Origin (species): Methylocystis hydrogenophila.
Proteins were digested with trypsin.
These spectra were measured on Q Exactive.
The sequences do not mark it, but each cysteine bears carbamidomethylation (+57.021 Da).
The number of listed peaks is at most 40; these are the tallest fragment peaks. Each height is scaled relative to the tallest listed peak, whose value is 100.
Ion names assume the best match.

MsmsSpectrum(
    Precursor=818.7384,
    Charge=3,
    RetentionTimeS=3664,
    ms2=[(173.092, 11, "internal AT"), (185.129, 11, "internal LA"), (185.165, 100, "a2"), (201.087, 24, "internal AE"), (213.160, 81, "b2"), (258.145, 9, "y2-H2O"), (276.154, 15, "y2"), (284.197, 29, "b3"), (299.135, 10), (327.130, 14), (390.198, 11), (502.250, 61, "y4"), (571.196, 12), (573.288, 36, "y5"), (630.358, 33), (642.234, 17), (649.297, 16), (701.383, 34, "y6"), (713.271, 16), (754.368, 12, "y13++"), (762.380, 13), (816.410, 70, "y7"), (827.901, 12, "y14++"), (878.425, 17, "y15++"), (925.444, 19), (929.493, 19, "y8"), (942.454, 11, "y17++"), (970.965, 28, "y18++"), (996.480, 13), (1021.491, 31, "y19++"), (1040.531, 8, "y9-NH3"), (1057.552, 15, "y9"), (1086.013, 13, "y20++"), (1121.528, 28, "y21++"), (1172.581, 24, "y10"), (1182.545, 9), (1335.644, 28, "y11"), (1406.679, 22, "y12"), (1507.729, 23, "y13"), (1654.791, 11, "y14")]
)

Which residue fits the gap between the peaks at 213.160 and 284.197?
With a residue mass of 71.037, alanine (A) matches the gap of 71.037.

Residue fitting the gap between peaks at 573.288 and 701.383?
Gap: 128.095 | Match: lysine (K) | Residue mass: 128.095

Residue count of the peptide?
Peptide length = 23 residues.

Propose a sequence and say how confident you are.
VLAETGGATFTAYDQIDKAPEEK [0.99]

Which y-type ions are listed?
y2, y4, y5, y6, y7, y8, y9, y10, y11, y12, y13, y14, y15, y17, y18, y19, y20 and y21.

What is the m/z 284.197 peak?
Ion b3 is the peak at m/z 284.197: the first 3 residues (VLA), charge 1+.

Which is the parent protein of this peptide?
Elongation factor Tu (tuf_1, A0A9W6GUG1, Methylocystis echinoides), residues 35 to 57; number of other genes with the same peptide: 1.

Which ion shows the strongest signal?
m/z: 185.165 | Ion: a2 | Description: the first 2 residues (VL), charge 1+, minus CO